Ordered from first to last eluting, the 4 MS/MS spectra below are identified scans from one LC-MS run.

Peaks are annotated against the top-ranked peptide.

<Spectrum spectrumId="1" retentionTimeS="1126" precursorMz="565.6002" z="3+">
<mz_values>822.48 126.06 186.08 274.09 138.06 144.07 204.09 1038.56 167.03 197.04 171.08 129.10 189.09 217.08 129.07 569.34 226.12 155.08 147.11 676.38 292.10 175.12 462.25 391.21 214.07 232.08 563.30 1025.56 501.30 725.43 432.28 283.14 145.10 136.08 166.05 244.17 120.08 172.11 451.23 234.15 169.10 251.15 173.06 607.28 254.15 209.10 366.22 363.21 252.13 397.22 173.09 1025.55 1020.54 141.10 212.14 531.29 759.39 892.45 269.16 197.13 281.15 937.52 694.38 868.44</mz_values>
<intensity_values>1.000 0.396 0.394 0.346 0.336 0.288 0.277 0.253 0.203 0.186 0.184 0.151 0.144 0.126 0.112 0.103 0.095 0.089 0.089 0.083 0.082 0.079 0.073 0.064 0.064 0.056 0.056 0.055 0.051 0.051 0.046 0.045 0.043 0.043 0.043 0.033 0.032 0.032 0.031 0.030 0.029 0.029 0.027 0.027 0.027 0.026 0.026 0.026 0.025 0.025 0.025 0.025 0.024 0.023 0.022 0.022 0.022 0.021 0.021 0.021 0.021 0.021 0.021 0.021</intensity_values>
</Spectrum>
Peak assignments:
m/z 147.11: y1
m/z 432.28: y4
m/z 569.34: y5
m/z 725.43: y7
m/z 363.21: y7++
m/z 822.48: y8
m/z 937.52: y9
m/z 217.08: b2
m/z 607.28: b6
m/z 892.45: b9
m/z 129.10: y1-H2O
m/z 189.09: a2
m/z 138.06: HexNAc fragment oxonium
m/z 144.07: HexNAc fragment oxonium
m/z 186.08: HexNAc-H2O oxonium
m/z 204.09: HexNAc oxonium
m/z 274.09: NeuAc-H2O oxonium
m/z 292.10: NeuAc oxonium
m/z 1038.56: Y0
m/z 145.10: internal AT-CO
m/z 155.08: internal PG
m/z 173.09: internal AT
m/z 209.10: internal HA
m/z 254.15: internal PGV
m/z 391.21: internal PGVH
m/z 462.25: internal PGVHA
m/z 563.30: internal PGVHAT
Candidates:
- TDPGVHATLK + O-linked sugar of composition HexNAc1Hex1NeuAc1 (+656.228 Da) (site open)	fairly high

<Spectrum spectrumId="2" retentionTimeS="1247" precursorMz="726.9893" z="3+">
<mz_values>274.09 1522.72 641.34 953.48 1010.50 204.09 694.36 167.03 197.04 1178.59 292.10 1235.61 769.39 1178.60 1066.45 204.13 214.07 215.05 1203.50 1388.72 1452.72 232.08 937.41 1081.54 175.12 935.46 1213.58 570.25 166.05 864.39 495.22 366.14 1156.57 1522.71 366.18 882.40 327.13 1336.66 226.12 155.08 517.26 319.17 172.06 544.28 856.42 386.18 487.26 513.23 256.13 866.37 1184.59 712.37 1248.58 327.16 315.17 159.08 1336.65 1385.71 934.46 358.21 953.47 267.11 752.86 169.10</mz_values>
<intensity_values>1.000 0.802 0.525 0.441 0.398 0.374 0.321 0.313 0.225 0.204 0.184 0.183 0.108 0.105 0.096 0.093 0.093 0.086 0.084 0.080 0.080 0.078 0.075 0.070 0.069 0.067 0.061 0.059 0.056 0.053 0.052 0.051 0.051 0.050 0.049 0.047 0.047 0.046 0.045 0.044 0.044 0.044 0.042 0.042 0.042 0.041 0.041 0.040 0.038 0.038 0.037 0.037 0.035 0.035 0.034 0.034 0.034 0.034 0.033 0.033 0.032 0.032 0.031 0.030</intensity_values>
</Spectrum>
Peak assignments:
m/z 175.12: y1
m/z 319.17: y3
m/z 487.26: y5
m/z 544.28: y6
m/z 641.34: y7
m/z 712.37: y8
m/z 769.39: y9
m/z 856.42: y10
m/z 953.48: y11
m/z 1010.50: y12
m/z 1081.54: y13
m/z 1178.59: y14
m/z 1235.61: y15
m/z 1336.66: y16
m/z 513.23: b6
m/z 570.25: b7
m/z 882.40: b11
m/z 694.36: y8-H2O
m/z 935.46: y11-H2O
m/z 327.13: b4-H2O
m/z 495.22: b6-H2O
m/z 864.39: b11-H2O
m/z 159.08: a2
m/z 204.09: HexNAc oxonium
m/z 274.09: NeuAc-H2O oxonium
m/z 292.10: NeuAc oxonium
m/z 366.14: HexHexNAc oxonium
m/z 1522.72: Y0
m/z 155.08: internal GP
m/z 169.10: internal PA
m/z 226.12: internal GPA
m/z 256.13: internal TGP
m/z 327.16: internal TGPA
Candidates:
- GETGPAGPSGAPGPAGSR with O-linked sugar of composition HexNAc1Hex1NeuAc1 (+656.228 Da) (unlocalised)	fairly high

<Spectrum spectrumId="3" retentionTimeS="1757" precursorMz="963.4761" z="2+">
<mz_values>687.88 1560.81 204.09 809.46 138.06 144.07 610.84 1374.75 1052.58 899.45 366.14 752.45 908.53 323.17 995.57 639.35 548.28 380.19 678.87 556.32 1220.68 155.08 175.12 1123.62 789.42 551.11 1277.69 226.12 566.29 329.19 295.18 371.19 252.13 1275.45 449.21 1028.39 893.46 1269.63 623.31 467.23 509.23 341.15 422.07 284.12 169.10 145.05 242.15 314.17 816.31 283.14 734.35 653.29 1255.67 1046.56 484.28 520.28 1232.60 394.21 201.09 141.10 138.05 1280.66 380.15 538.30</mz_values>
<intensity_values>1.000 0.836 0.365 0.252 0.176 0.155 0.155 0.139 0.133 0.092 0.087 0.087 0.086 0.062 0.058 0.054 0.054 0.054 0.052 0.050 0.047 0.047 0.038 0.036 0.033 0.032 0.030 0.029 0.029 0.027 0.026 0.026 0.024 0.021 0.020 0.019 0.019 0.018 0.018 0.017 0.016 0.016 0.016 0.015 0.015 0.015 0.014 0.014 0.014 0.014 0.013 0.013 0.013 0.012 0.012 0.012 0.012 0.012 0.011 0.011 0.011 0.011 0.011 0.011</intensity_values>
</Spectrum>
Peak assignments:
m/z 175.12: y1
m/z 329.19: y3
m/z 556.32: y6
m/z 752.45: y8
m/z 809.46: y9
m/z 908.53: y10
m/z 995.57: y11
m/z 1052.58: y12
m/z 1123.62: y13
m/z 1220.68: y14
m/z 610.84: y14++
m/z 1277.69: y15
m/z 639.35: y15++
m/z 1374.75: y16
m/z 687.88: y16++
m/z 284.12: b3
m/z 341.15: b4
m/z 509.23: b6
m/z 653.29: b8
m/z 678.87: y16-H2O++
m/z 734.35: b9-H2O
m/z 138.06: HexNAc fragment oxonium
m/z 144.07: HexNAc fragment oxonium
m/z 204.09: HexNAc oxonium
m/z 366.14: HexHexNAc oxonium
m/z 1560.81: Y0
m/z 141.10: internal PA-CO
m/z 155.08: internal PG
m/z 169.10: internal PA
m/z 226.12: internal GPA
m/z 252.13: internal PGP
m/z 283.14: internal GPAG
m/z 323.17: internal PGPA
m/z 380.19: internal PGPAG
m/z 467.23: internal PGPAGS
Candidates:
- GEPGPAGS(+365.13)VGPVGAVGPR	fairly high
Elemental formula: C81H132N22O32 | Calculated monoisotopic mass: 1924.9378 Da | Organism: Canis lupus

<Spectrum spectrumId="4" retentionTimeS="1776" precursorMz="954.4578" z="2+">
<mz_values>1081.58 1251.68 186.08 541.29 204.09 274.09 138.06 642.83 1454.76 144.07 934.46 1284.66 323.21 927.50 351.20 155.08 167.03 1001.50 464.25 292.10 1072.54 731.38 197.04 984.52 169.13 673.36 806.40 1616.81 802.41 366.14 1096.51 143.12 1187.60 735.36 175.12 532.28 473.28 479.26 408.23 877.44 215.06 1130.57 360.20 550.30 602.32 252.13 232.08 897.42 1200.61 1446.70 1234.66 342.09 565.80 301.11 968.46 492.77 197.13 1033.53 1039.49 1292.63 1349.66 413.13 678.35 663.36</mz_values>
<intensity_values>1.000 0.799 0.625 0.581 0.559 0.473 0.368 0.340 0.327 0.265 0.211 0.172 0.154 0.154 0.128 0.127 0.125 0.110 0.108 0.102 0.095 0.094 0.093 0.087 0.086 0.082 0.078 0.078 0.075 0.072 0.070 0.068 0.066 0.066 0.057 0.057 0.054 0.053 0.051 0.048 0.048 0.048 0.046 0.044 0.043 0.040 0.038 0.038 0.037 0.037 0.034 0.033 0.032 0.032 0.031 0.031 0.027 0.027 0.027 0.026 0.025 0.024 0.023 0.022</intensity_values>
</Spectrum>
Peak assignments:
m/z 175.12: y1
m/z 532.28: y6
m/z 731.38: y9
m/z 927.50: y11
m/z 464.25: y11++
m/z 984.52: y12
m/z 492.77: y12++
m/z 1081.58: y13
m/z 541.29: y13++
m/z 143.12: a2
m/z 138.06: HexNAc fragment oxonium
m/z 144.07: HexNAc fragment oxonium
m/z 186.08: HexNAc-H2O oxonium
m/z 204.09: HexNAc oxonium
m/z 274.09: NeuAc-H2O oxonium
m/z 292.10: NeuAc oxonium
m/z 366.14: HexHexNAc oxonium
m/z 1251.68: Y0
m/z 1454.76: Y1
m/z 155.08: internal PG
m/z 169.13: internal PV-CO
m/z 197.13: internal PV
m/z 252.13: internal PGP
m/z 351.20: internal PGPV
m/z 408.23: internal PGPVG
m/z 479.26: internal PGPVGA
Candidates:
- GIPGPVGAAGAT(+656.23)GAR	fairly high
Elemental formula: C78H130N20O35 | Calculated monoisotopic mass: 1906.9007 Da | Organism: Canis lupus

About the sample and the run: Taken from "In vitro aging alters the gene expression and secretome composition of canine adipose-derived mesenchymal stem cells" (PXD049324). The sample originates from Canis lupus familiaris. 48 h serum-free DMEM conditioned medium; TCA/deoxycholate precipitation, DTT/IAA, trypsin digestion; EASY-nLC 1200 C18 2 h gradient; Q Exactive Plus DDA top-12. Experimental condition: strain: adipose-derived mesenchymal stem cells; material: secretome (conditioned culture medium); health: healthy donor; medium: serum-free DMEM low glucose, 48 h; extract: TCA/deoxycholate protein precipitation, trypsin digest. Peptides were produced with trypsin as the protease. The instrument used was Q Exactive Plus.